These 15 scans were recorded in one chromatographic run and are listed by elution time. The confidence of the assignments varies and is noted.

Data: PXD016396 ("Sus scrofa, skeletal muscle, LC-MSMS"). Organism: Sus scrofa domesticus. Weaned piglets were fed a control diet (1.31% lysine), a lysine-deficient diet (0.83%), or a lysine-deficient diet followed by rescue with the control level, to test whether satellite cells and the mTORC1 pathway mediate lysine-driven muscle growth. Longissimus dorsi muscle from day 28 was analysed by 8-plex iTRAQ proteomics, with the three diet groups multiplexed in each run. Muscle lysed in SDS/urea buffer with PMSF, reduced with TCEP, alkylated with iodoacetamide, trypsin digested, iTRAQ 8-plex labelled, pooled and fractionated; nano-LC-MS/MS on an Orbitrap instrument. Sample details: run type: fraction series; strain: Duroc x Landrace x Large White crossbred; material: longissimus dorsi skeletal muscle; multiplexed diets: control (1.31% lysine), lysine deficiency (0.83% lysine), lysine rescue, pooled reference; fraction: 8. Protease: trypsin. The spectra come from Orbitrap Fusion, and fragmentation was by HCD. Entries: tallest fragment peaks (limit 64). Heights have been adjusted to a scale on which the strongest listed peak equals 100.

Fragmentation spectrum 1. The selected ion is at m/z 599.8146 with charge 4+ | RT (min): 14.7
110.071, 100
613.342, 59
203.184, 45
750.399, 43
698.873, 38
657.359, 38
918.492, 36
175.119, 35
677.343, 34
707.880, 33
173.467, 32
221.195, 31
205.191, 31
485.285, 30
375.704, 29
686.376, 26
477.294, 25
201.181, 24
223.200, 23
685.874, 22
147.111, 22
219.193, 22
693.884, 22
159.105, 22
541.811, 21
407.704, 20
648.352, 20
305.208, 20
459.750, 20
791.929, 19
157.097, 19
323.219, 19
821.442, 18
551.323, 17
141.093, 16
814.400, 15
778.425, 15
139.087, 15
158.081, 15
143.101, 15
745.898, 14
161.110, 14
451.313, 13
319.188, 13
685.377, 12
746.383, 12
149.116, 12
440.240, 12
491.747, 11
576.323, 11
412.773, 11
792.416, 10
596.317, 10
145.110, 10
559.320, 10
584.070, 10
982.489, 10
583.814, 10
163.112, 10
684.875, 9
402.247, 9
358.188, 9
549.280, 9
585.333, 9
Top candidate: [iTRAQ8plex]-SK[iTRAQ8plex]EESSGTPAHQM[Oxidation]NLR, probability 0.99
Chemical formula: C85[13C]14H166N30[15N]2O34S; Theoretical neutral mass: 2395.2375 Da; Precursor mass error: -3.4 ppm; Bond coverage: 11 of 15; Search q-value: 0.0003
Fragment matches: {"110.071": "immonium H", "175.119": "y1+", "375.704": "y6-CH4SO++", "402.247": "y3+", "407.704": "y6++", "412.773": "b2++", "459.750": "y8-CH4SO++", "477.294": "b3++", "485.285": "y4-CH4SO+", "491.747": "y8++", "541.811": "b4++", "549.280": "y4+", "576.323": "b5-H2O++", "583.814": "precursor-CH4SO++++", "584.070": "precursor-CH4SO++++ iso1", "585.333": "b5++", "613.342": "y5-CH4SO+", "648.352": "b7-H2O++", "657.359": "b7++", "677.343": "y5+", "698.873": "b8-H2O++", "707.880": "b8++", "750.399": "y6-CH4SO+", "778.425": "K[iTRAQ8plex]EES internal", "791.929": "b10++", "814.400": "y6+", "821.442": "y7-CH4SO+", "918.492": "y8-CH4SO+", "982.489": "y8+"}

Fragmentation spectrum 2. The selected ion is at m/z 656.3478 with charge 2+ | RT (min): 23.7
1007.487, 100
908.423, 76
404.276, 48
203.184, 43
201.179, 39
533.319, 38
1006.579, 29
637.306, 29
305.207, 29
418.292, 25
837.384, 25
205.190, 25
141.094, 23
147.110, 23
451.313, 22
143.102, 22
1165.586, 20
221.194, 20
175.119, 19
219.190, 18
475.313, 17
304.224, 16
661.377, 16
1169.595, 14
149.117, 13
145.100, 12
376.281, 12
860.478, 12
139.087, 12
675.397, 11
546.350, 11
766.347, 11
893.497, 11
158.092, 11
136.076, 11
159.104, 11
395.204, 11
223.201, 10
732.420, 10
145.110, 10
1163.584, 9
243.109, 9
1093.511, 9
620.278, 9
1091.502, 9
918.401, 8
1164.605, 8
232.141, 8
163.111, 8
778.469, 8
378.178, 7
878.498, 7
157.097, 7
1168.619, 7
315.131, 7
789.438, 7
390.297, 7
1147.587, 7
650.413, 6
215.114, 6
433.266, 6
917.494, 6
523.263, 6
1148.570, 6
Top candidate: [iTRAQ8plex]-VAAENQYGR, probability 0.99
Chemical formula: C49[13C]7H90N17[15N]O18; Theoretical neutral mass: 1310.6886 Da; Precursor mass error: -5.7 ppm; Bond coverage: 8 of 8; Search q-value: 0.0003
Fragment matches: {"136.076": "immonium Y", "158.092": "y1-NH3+", "175.119": "y1+", "215.114": "y2-NH3+", "232.141": "y2+", "315.131": "AEN internal", "376.281": "a1+", "378.178": "y3-NH3+", "395.204": "y3+", "404.276": "b1+", "475.313": "b2+", "523.263": "y4+", "546.350": "b3+", "620.278": "y5-NH3+", "637.306": "y5+", "675.397": "b4+", "766.347": "y6+", "789.438": "b5+", "837.384": "y7+", "908.423": "y8+", "917.494": "b6+"}

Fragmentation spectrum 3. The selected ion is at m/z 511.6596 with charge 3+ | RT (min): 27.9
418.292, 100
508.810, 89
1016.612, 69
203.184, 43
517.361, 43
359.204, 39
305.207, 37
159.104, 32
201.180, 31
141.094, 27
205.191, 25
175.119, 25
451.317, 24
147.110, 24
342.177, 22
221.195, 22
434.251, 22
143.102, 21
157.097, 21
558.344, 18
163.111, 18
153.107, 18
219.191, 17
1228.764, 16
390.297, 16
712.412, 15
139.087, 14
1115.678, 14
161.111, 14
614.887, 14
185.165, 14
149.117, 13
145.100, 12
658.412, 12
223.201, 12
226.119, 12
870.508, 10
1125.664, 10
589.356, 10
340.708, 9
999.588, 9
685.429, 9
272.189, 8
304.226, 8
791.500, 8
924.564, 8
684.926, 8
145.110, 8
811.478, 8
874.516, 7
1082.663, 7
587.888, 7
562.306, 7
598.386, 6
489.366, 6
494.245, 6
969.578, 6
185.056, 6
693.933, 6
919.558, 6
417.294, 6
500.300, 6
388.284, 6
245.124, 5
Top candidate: [iTRAQ8plex]-IVPQK[iTRAQ8plex]PSR, probability 0.99
Chemical formula: C55[13C]14H121N19[15N]2O17; Theoretical neutral mass: 1531.9660 Da; Precursor mass error: -5.9 ppm; Bond coverage: 6 of 7; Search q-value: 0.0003; Source protein: Titin (A0A480SN35); Protein positions: 4681-4688; Organism: Sus scrofa
Fragment matches: {"175.119": "y1+", "226.119": "PQ internal", "245.124": "y2-NH3+", "342.177": "y3-NH3+", "359.204": "y3+", "390.297": "a1+", "418.292": "b1+", "489.366": "a2+", "500.300": "y6-NH3++", "508.810": "y6++", "517.361": "b2+", "558.344": "y7++", "587.888": "b5++", "658.412": "PQK[iTRAQ8plex] internal", "791.500": "y4+", "919.558": "y5+", "999.588": "y6-NH3+", "1016.612": "y6+", "1115.678": "y7+"}

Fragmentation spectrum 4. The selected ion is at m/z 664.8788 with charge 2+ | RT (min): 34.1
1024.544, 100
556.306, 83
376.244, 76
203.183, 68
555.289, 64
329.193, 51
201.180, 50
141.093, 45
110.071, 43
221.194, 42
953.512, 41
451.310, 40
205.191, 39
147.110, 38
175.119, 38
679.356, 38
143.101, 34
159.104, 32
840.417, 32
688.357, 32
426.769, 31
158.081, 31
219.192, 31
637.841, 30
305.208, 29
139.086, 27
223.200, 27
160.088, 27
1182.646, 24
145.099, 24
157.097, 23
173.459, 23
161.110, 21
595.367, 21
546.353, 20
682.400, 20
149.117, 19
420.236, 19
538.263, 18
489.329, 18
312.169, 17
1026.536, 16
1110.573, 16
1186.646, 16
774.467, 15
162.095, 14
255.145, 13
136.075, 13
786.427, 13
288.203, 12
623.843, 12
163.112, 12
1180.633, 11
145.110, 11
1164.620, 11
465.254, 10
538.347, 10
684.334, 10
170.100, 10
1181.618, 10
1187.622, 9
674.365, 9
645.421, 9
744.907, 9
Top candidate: [iTRAQ8plex]-ALGVEPEGPR, probability 0.99
Chemical formula: C51[13C]7H97N16[15N]O18; Theoretical neutral mass: 1327.7403 Da; Precursor mass error: +2.1 ppm; Bond coverage: 7 of 9; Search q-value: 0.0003
Fragment matches: {"175.119": "y1+", "255.145": "y2-NH3+", "312.169": "y3-NH3+", "329.193": "y3+", "376.244": "b1+", "489.329": "b2+", "538.263": "y5-NH3+", "546.353": "b3+", "555.289": "y5+", "645.421": "b4+", "684.334": "y6+", "774.467": "b5+", "840.417": "y8+", "953.512": "y9+"}

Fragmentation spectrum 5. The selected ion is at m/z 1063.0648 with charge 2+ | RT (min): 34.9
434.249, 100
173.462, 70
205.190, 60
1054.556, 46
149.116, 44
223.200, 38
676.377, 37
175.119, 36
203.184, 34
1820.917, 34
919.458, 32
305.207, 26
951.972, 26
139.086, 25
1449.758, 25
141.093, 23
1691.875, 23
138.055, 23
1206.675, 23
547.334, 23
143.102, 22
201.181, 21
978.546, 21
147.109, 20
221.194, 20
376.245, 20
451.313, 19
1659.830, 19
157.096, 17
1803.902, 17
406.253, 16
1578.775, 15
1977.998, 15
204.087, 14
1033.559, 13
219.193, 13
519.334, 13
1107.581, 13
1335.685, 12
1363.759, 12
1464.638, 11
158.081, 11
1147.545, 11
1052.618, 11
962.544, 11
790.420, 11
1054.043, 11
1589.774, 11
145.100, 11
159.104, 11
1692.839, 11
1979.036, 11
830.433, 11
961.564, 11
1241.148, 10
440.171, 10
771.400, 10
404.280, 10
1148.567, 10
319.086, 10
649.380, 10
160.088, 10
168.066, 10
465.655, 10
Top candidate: [iTRAQ8plex]-ELENEVENEQK[iTRAQ8plex]R, probability 0.99
Chemical formula: C75[13C]14H149N25[15N]2O32; Theoretical neutral mass: 2124.1272 Da; Precursor mass error: -5.7 ppm; Bond coverage: 8 of 11; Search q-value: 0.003
Fragment matches: {"175.119": "y1+", "406.253": "a1+", "434.249": "b1+", "519.334": "a2+", "547.334": "b2+", "676.377": "b3+", "790.420": "b4+", "919.458": "b5+", "978.546": "y5+", "1054.043": "precursor-H2O++", "1054.556": "precursor-NH3++", "1107.581": "y6+", "1206.675": "y7+", "1335.685": "y8+", "1449.758": "y9+", "1578.775": "y10+", "1691.875": "y11+"}

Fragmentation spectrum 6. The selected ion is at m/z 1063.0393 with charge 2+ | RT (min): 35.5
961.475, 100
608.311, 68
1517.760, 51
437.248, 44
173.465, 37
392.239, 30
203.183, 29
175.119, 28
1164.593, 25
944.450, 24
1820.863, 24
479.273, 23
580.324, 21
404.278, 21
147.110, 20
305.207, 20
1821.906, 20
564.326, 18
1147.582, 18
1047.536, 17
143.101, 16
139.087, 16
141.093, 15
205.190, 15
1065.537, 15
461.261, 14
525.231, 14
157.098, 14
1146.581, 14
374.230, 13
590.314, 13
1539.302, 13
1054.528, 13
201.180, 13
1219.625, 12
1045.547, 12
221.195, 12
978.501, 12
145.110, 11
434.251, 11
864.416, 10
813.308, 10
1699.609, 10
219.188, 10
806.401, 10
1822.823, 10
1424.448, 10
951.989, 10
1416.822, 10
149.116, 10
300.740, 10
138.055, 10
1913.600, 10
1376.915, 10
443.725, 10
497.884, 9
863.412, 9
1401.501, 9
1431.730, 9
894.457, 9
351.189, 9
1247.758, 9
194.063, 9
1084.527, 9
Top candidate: [iTRAQ8plex]-SSEPTTASVPPQSDVYR, probability 0.95
Chemical formula: C84[13C]7H145N24[15N]O33; Theoretical neutral mass: 2124.0642 Da; Precursor mass error: -0.1 ppm; Bond coverage: 9 of 16; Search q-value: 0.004
Fragment matches: {"175.119": "y1+", "392.239": "b1+", "437.248": "y3+", "461.261": "b2-H2O+", "479.273": "b2+", "525.231": "PPQSD internal", "580.324": "a3+", "590.314": "b3-H2O+", "608.311": "b3+", "864.416": "y7+", "944.450": "y8-NH3+", "961.475": "y8+", "978.501": "b7+", "1047.536": "b8-H2O+", "1054.528": "precursor-NH3++", "1065.537": "b8+", "1146.581": "b9-H2O+", "1147.582": "y10+", "1164.593": "b9+", "1517.760": "y14+"}

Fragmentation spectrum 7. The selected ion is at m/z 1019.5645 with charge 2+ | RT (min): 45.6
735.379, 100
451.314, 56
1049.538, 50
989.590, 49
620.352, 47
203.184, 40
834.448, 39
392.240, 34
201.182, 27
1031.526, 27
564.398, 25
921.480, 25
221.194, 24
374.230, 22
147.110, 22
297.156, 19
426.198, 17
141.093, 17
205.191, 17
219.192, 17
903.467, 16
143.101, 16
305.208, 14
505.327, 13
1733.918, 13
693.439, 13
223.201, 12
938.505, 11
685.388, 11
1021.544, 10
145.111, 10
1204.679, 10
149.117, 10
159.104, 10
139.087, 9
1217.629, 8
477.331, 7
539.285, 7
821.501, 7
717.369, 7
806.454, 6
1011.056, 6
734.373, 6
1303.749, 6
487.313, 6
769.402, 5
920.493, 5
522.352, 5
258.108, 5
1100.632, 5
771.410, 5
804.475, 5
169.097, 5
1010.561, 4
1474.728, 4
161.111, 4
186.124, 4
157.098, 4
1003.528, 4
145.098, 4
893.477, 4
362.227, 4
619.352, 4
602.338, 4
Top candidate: [iTRAQ8plex]-SLDDVSQPAQELK[iTRAQ8plex], probability 0.99
Chemical formula: C74[13C]14H148N22[15N]2O30; Theoretical neutral mass: 2037.1204 Da; Precursor mass error: -2.9 ppm; Bond coverage: 11 of 12; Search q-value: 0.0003
Fragment matches: {"169.097": "PA internal", "258.108": "QE internal", "297.156": "QPA internal", "392.240": "b1+", "426.198": "PAQE internal", "451.314": "y1+", "477.331": "a2+", "487.313": "b2-H2O+", "505.327": "b2+", "564.398": "y2+", "602.338": "b3-H2O+", "620.352": "b3+", "693.439": "y3+", "717.369": "b4-H2O+", "735.379": "b4+", "804.475": "y4-NH3+", "806.454": "a5+", "821.501": "y4+", "834.448": "b5+", "903.467": "b6-H2O+", "921.480": "b6+", "989.590": "y6+", "1010.561": "precursor-H2O++", "1011.056": "precursor-NH3++", "1021.544": "a7+", "1031.526": "b7-H2O+", "1049.538": "b7+", "1204.679": "y8+", "1217.629": "b9+", "1303.749": "y9+", "1474.728": "b11+"}

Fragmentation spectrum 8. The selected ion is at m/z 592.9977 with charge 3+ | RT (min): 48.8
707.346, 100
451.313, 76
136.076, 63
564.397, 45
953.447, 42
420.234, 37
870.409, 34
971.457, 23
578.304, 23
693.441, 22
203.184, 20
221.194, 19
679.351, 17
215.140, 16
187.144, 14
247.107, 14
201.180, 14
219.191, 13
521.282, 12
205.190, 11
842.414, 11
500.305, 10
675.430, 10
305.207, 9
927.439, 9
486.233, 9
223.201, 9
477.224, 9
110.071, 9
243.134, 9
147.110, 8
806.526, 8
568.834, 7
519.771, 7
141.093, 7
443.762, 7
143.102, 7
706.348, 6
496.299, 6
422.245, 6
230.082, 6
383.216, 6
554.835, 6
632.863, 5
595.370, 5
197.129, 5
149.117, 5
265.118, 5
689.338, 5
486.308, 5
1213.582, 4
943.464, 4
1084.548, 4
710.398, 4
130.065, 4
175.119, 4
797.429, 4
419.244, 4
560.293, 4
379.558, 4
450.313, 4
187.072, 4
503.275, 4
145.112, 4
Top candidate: [iTRAQ8plex]-DTGEYTLELK[iTRAQ8plex], probability 0.99
Chemical formula: C65[13C]14H129N17[15N]2O26; Theoretical neutral mass: 1775.9767 Da; Precursor mass error: -3.0 ppm; Bond coverage: 9 of 9; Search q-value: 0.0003
Fragment matches: {"136.076": "immonium Y", "187.072": "GE internal", "187.144": "TL-CO internal", "197.129": "TL-H2O internal", "215.140": "TL internal", "243.134": "LE internal", "247.107": "YT-H2O internal", "265.118": "YT internal", "420.234": "b1+", "451.313": "y1+", "503.275": "b2-H2O+", "521.282": "b2+", "560.293": "b3-H2O+", "564.397": "y2+", "578.304": "b3+", "675.430": "y3-H2O+", "679.351": "a4+", "689.338": "b4-H2O+", "693.441": "y3+", "707.346": "b4+", "806.526": "y4+", "842.414": "a5+", "870.409": "b5+", "943.464": "a6+", "953.447": "b6-H2O+", "971.457": "b6+", "1084.548": "b7+", "1213.582": "b8+"}

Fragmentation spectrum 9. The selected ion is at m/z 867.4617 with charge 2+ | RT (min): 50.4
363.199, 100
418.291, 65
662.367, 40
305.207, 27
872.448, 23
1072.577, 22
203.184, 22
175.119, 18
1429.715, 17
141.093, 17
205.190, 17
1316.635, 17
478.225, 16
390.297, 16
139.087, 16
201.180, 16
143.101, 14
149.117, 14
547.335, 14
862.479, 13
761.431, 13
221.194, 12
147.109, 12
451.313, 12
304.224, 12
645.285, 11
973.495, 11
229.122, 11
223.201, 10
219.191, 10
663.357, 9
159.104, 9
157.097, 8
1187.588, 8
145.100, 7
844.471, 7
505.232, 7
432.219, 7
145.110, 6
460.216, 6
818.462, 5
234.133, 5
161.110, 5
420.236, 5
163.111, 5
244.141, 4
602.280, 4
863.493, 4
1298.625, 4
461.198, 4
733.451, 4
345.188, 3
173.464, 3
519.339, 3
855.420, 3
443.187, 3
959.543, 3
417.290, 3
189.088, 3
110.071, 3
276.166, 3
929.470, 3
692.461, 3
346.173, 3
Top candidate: [iTRAQ8plex]-IEDVTPIPSDSTR, probability 0.99
Chemical formula: C67[13C]7H124N19[15N]O27; Theoretical neutral mass: 1732.9150 Da; Precursor mass error: -3.5 ppm; Bond coverage: 10 of 12; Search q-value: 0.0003; Source protein: Small ribosomal subunit protein uS11 (RPS14, A0A287BHE7); Protein positions: 129-141; Organism: Sus scrofa
Fragment matches: {"175.119": "y1+", "189.088": "ST internal", "276.166": "y2+", "345.188": "y3-H2O+", "346.173": "y3-NH3+", "363.199": "y3+", "390.297": "a1+", "418.291": "b1+", "460.216": "y4-H2O+", "461.198": "y4-NH3+", "478.225": "y4+", "519.339": "a2+", "547.335": "b2+", "645.285": "y6-NH3+", "662.367": "b3+", "761.431": "b4+", "844.471": "b5-H2O+", "855.420": "y8-NH3+", "862.479": "b5+", "872.448": "y8+", "959.543": "b6+", "973.495": "y9+", "1072.577": "y10+", "1187.588": "y11+", "1298.625": "y12-H2O+", "1316.635": "y12+"}

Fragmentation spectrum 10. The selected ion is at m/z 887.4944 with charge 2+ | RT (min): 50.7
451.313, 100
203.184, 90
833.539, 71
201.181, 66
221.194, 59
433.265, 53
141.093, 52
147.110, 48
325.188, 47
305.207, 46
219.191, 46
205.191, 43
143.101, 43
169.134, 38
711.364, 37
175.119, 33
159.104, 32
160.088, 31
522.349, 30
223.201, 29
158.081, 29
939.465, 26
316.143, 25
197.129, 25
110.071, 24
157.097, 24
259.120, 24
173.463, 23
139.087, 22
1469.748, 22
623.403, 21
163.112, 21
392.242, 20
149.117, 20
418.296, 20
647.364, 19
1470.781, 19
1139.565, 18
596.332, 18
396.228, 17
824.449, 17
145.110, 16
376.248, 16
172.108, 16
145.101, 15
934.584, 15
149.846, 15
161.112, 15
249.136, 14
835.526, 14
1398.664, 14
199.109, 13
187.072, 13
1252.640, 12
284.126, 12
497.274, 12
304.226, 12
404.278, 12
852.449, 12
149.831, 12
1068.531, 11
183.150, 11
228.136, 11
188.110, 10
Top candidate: [iTRAQ8plex]-QYDIDEALAK[iTRAQ8plex], probability 0.99
Chemical formula: C65[13C]14H128N18[15N]2O25; Theoretical neutral mass: 1772.9770 Da; Precursor mass error: -1.5 ppm; Bond coverage: 9 of 9; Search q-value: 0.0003
Fragment matches: {"433.265": "b1+", "451.313": "y1+", "522.349": "y2+", "596.332": "b2+", "711.364": "b3+", "824.449": "b4+", "835.526": "y5+", "939.465": "b5+", "1068.531": "b6+", "1139.565": "b7+", "1252.640": "b8+"}

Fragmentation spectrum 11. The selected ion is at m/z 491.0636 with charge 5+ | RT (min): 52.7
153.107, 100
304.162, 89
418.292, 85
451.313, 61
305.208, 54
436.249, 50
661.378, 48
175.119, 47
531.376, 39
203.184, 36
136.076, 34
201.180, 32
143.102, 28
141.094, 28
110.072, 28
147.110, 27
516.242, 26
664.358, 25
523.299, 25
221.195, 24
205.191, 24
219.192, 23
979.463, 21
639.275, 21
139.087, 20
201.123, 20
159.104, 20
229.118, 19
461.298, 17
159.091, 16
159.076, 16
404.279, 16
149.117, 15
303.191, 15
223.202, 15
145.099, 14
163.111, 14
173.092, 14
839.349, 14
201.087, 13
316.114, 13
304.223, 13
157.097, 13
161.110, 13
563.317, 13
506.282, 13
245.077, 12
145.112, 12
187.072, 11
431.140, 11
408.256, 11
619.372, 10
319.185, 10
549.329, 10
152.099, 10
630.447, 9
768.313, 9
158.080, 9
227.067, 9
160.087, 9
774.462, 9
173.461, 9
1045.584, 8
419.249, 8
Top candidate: [iTRAQ8plex]-MLDAEDIVNTPK[iTRAQ8plex]PDER, probability 0.99
Chemical formula: C91[13C]14H175N27[15N]2O35S; Theoretical neutral mass: 2450.2936 Da; Precursor mass error: -4.9 ppm; Bond coverage: 8 of 15; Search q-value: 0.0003; Source protein: Actinin alpha 2 (ACTN2, A0A8D1QD64); Protein positions: 228-243; Organism: Sus scrofa
Fragment matches: {"175.119": "y1+", "201.087": "y3-H2O++", "304.162": "y2+", "305.208": "intact tag", "316.114": "DAE internal", "408.256": "a1+", "431.140": "DAED internal", "436.249": "b1+", "516.242": "y4+", "523.299": "y6++", "549.329": "b2+", "664.358": "b3+", "979.463": "b6+", "1045.584": "y6+"}

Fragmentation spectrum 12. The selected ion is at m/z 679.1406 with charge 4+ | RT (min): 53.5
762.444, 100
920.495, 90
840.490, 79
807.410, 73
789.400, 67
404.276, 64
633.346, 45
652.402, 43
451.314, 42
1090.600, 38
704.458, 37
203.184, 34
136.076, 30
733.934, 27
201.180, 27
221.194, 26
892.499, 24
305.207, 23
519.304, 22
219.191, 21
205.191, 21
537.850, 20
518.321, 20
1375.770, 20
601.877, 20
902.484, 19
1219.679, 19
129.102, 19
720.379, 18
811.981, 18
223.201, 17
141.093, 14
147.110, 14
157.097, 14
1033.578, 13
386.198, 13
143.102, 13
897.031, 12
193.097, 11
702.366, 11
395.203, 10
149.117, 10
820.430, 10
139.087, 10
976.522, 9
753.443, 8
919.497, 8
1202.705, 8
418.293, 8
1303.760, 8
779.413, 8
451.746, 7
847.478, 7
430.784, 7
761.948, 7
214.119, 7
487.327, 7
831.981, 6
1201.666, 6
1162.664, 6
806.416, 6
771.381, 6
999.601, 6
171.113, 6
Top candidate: [iTRAQ8plex]-VNNSSLIGM[Oxidation]SSTQTLRPGVK[iTRAQ8plex], probability 0.90
Chemical formula: C101[13C]14H201N33[15N]2O37S; Theoretical neutral mass: 2712.5054 Da; Precursor mass error: +10.3 ppm; Bond coverage: 11 of 19; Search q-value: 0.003
Fragment matches: {"404.276": "b1+", "430.784": "y5++", "451.314": "y1+", "487.327": "y6++", "518.321": "b2+", "537.850": "y7++", "601.877": "y8++", "652.402": "y9++", "702.366": "b4-NH3+", "704.458": "y4+", "789.400": "b5-NH3+", "806.416": "b5+", "902.484": "b6-NH3+", "919.497": "b6+"}

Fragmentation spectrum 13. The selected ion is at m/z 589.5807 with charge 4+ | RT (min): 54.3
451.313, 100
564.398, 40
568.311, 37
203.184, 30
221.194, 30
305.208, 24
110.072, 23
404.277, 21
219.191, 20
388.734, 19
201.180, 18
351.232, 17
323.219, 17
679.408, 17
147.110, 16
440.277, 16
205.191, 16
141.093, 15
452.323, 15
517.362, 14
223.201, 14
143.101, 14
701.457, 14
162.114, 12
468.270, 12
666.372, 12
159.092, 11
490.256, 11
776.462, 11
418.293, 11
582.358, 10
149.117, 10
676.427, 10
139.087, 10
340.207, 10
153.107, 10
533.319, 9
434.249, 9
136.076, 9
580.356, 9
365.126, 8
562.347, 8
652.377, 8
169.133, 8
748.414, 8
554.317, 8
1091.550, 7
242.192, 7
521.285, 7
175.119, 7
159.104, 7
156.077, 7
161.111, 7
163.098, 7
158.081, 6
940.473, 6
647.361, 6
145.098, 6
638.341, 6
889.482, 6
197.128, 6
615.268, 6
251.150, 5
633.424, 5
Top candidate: unidentified

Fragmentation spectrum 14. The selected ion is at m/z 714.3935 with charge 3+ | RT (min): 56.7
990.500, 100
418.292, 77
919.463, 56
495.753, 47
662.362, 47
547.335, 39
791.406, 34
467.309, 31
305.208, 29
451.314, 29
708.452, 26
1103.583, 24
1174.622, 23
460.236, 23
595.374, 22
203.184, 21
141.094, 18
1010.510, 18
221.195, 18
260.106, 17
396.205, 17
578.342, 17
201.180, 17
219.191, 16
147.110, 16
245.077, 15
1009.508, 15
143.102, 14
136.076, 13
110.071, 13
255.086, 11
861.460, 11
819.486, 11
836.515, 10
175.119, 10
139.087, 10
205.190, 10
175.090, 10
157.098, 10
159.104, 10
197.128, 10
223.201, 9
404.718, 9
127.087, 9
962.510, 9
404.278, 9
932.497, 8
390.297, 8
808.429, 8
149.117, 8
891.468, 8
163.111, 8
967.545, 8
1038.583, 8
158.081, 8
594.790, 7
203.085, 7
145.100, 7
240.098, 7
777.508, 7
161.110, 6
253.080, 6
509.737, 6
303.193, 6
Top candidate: [iTRAQ8plex]-IEDEQALAM[Oxidation]QLQK[iTRAQ8plex], probability 0.99
Chemical formula: C78[13C]14H157N23[15N]2O30S; Theoretical neutral mass: 2140.1659 Da; Precursor mass error: -3.4 ppm; Bond coverage: 9 of 12; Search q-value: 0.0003
Fragment matches: {"390.297": "a1+", "418.292": "b1+", "451.314": "y1+", "547.335": "b2+", "662.362": "b3+", "791.406": "b4+", "891.468": "a5+", "919.463": "b5+", "967.545": "y5+", "990.500": "b6+", "1038.583": "y6+", "1103.583": "b7+", "1174.622": "b8+"}

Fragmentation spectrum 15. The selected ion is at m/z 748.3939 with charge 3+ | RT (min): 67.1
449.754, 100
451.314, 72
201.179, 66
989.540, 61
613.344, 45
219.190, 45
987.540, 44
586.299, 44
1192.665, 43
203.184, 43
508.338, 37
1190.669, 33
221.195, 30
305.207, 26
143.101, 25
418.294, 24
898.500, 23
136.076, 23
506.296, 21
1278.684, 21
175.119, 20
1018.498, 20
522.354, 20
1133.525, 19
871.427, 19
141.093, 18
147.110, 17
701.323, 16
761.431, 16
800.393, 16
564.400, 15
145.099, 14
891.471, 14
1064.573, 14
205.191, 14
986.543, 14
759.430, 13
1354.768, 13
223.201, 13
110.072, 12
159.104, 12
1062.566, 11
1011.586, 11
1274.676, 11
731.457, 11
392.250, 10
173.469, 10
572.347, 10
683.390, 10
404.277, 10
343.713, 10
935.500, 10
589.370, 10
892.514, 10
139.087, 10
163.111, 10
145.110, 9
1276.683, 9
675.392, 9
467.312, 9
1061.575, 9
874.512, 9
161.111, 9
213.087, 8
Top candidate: [iTRAQ8plex]-RQPPDLVDFAVDYFTR, probability 0.99
Chemical formula: C96[13C]7H155N26[15N]O29; Theoretical neutral mass: 2242.1689 Da; Precursor mass error: -4.0 ppm; Bond coverage: 11 of 15; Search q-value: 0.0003
Fragment matches: {"136.076": "immonium Y", "175.119": "y1+", "343.713": "b3++", "449.754": "b5++", "506.296": "b6++", "572.347": "b2-NH3+", "586.299": "y4+", "589.370": "b2+", "613.344": "b8++", "701.323": "y5+", "800.393": "y6+", "871.427": "y7+", "898.500": "b5+", "1011.586": "b6+", "1018.498": "y8+", "1133.525": "y9+"}